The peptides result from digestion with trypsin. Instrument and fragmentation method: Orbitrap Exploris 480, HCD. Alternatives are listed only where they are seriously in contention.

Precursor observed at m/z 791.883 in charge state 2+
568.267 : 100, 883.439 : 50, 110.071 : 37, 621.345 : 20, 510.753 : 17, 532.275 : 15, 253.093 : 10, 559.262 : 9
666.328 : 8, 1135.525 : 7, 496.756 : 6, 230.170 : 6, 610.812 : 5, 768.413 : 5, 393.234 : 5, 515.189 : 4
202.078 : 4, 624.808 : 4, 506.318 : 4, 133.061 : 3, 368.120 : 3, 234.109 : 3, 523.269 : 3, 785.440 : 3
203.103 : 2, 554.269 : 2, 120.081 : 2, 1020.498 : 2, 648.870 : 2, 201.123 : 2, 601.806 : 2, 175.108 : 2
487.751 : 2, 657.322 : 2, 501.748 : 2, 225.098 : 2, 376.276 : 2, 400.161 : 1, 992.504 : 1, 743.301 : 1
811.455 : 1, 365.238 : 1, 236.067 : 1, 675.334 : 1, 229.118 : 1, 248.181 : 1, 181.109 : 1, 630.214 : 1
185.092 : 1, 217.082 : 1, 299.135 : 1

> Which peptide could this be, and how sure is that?
[TMT6plex]-YIDFDHDITTN [99%]

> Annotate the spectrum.
568.267 (b7^2) | 883.439 (b5) | 110.071 (H immonium) | 621.345 (b3) | 510.753 (b6^2) | 253.093 (DH internal) | 559.262 (b7-18^2) | 666.328 (b9-18^2) | 1135.525 (b7) | 230.170 (tag ion) | 768.413 (b4) | 393.234 (b1) | 515.189 (DFDH internal) | 624.808 (b8^2) | 506.318 (b2) | 133.061 (y1) | 368.120 (DHD internal) | 234.109 (y2) | 203.103 (TT internal) | 120.081 (F immonium) | 1020.498 (b6) | 201.123 (ID-28 internal) | 175.108 (TT-28 internal) | 501.748 (b6-18^2) | 225.098 (DH-28 internal) | 400.161 (FDH internal) | 992.504 (a6) | 365.238 (a1) | 675.334 (b9^2) | 229.118 (ID internal) | 185.092 (TT-18 internal) | 217.082 (y2-17)